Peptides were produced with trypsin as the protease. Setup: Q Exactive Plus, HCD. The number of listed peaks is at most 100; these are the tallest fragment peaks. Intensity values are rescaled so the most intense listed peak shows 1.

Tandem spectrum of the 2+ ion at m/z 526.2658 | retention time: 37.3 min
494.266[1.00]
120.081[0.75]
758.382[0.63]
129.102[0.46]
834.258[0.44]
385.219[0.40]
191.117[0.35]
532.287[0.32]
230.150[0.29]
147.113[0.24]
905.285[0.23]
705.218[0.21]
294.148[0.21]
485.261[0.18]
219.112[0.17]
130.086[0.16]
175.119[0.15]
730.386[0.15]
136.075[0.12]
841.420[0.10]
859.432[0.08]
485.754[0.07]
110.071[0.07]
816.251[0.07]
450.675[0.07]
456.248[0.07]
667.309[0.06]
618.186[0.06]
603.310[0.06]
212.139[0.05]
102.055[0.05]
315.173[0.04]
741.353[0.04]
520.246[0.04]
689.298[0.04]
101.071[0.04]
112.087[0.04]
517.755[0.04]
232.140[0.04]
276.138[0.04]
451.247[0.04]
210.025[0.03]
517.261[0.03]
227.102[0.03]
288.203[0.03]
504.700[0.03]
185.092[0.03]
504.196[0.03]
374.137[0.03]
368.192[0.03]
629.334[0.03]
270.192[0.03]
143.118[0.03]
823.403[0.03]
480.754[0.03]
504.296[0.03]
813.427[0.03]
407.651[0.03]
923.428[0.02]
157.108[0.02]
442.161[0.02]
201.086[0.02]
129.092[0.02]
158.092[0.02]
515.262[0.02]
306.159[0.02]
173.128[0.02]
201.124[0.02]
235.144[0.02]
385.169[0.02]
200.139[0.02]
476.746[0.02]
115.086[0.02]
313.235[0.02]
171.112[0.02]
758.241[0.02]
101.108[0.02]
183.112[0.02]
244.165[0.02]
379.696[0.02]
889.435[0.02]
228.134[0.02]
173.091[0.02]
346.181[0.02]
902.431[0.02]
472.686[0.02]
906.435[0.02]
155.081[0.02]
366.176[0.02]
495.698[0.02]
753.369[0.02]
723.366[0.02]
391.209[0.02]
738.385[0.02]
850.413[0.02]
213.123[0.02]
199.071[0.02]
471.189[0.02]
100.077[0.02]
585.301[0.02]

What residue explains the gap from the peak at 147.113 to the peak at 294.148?
The gap amounts to 147.035; the matching residue is methionine (M) with oxidation at residue mass 147.035.

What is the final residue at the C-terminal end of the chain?
Lysine, i.e. K.

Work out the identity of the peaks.
147.11: y1 | 294.15: y2 | 520.25: y4 | 667.31: y5 | 270.19: b2 | 385.22: b3 | 532.29: b4 | 629.33: b5 | 315.17: b5²⁺ | 758.38: b6 | 379.70: b6²⁺ | 129.10: y1-H2O | 130.09: y1-NH3 | 230.15: y2-CH4SO | 276.14: y2-H2O | 456.25: y4-CH4SO | 603.31: y5-CH4SO | 368.19: b3-NH3 | 515.26: b4-NH3 | 741.35: b6-NH3 | 841.42: b7-CH4SO | 504.30: a4 | 730.39: a6 | 494.27: precursor-CH4SO²⁺ | 517.26: precursor-H2O²⁺ | 517.76: precursor-NH3²⁺ | 374.14: int. PEM(+15.99) | 101.11: immonium K | 102.06: immonium E | 112.09: immonium R-NH3 | 120.08: immonium F

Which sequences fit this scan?
RLDFPEM(+15.99)K
Chance of being right: 99%
Close rivals: -

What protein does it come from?
Lactoylglutathione lyase (Mp_1g15760, A0AAF6AQK9), residues 56 to 63.

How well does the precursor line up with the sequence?
By calculation the m/z is 526.2657, which means an error of +0.2 ppm.

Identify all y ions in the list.
y1, y2, y4 and y5.

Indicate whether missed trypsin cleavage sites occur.
1 altogether: after R1.